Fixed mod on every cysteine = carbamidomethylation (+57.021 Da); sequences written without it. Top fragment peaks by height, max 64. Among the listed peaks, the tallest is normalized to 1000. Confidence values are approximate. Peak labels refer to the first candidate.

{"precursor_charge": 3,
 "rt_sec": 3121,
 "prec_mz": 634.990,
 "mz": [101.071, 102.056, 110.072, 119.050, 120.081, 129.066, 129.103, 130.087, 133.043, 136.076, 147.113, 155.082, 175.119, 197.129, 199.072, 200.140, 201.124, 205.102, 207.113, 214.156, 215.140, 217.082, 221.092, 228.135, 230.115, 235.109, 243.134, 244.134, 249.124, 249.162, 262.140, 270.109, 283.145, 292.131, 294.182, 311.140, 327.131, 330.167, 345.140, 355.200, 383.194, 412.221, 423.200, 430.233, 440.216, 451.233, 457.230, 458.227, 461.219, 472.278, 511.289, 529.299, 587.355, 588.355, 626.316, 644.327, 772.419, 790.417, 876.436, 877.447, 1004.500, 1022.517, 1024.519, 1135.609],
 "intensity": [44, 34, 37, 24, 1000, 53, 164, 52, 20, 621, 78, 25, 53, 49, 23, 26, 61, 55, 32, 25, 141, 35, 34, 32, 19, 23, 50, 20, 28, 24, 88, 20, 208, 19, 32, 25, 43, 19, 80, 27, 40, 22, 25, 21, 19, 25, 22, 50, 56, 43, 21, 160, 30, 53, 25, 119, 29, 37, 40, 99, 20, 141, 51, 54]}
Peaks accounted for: y1 +K = 147.113; y2 +D = 262.140; y4 +PI = 472.278; y5 +G = 529.299; y6 +N(deam) = 644.327; y7 +K = 772.419; y9 +SY = 1022.517; y10 +I = 1135.609; b2 +FY = 311.140; y1-H2O = 129.103; y1-NH3 = 130.087; y5-H2O = 511.289; y6-H2O = 626.316; y9-H2O = 1004.500; a2 = 283.145; int GA-CO = 101.071; int GA = 129.066; int GP = 155.082; int TD-H2O = 199.072; int IS = 201.124; int TD = 217.082; int YG = 221.092; int GAT = 230.115; int N(deam)GP = 270.109; int YGA = 292.131; int TDI = 330.167; int GATD = 345.140; int N(deam)GPI = 383.194; imm F = 120.081; imm Y = 136.076
Proposed sequence: FYGATDIISYKN(deam)GPIDK
ID confidence: high
Mods: deamidation on N12 | Elemental formula: C88H131N19O28 | Calculated monoisotopic mass: 1901.9411 Da | Matched intensity: 71% | Bonds covered: 9 of 16 | Residues the ladder does not order: F1-Y2, G3-I7, S9-Y10, P14-I15

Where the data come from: Experimental condition: material: cell pellet. The protease used was trypsin. Which instrument? Q Exactive.